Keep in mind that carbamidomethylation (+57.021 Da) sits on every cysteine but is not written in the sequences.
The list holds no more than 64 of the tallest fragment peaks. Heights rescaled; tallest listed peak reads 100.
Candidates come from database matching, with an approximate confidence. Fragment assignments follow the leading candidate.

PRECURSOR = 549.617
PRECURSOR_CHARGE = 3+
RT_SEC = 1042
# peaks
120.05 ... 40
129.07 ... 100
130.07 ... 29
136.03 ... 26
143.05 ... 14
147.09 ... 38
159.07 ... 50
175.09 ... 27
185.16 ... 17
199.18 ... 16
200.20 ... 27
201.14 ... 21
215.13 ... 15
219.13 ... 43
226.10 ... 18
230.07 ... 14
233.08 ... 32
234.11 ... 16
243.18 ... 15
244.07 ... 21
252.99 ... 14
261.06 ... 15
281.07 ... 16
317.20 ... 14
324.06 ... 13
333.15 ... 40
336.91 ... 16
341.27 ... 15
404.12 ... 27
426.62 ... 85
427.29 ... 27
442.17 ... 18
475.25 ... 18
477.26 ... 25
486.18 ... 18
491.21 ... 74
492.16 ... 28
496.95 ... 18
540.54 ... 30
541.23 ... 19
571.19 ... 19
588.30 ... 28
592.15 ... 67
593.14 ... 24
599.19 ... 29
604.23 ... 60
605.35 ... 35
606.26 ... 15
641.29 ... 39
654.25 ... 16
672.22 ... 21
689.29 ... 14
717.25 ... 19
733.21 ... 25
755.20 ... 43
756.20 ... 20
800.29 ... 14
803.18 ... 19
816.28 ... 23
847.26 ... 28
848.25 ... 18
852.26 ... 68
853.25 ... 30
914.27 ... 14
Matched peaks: y1 +K 147.09, y2 +W 333.15, y3 +A 404.12, y4 +S 491.21, y5 +L 604.23, y6 +E 733.21, y7 +N 847.26, b2 +AK 200.20, b4 +LE 442.17, b5 +E 571.19, b6 +T 672.22, b6++ 336.91, b7 +Q 800.29, b8 +N 914.27, y1-H2O 129.07, b6-H2O 654.25, imm. W 159.07, y4 isotope 492.16, y7 isotope 848.25
Ranking: {"AKLEETQNELSAWK": 0.99}
Chemical formula: C72H115N19O25
Theoretical neutral mass: 1645.8312 Da
Protein: Pre-mRNA-splicing regulator female-lethal(2)D (fl(2)d, Q9Y091)
Location: 196-209
Observed mass: 1645.829 Da
Residues whose order the peaks leave open: A1-K2, L3-E4

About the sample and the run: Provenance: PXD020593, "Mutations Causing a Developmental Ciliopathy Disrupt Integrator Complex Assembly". Species in the dataset: Drosophila melanogaster and Homo sapiens. Nuclear extracts, anti-FLAG agarose immunoprecipitation, S-Trap digestion with trypsin; nanoLC-MS/MS on C18 PepMap column, Orbitrap Fusion, positive mode top-speed DDA with ion-trap CID MS/MS, label free. The sample: strain: S2. Protein digestion was performed with trypsin. MS instrument: Orbitrap Fusion. The fragment scans are low resolution (about ±0.5 m/z).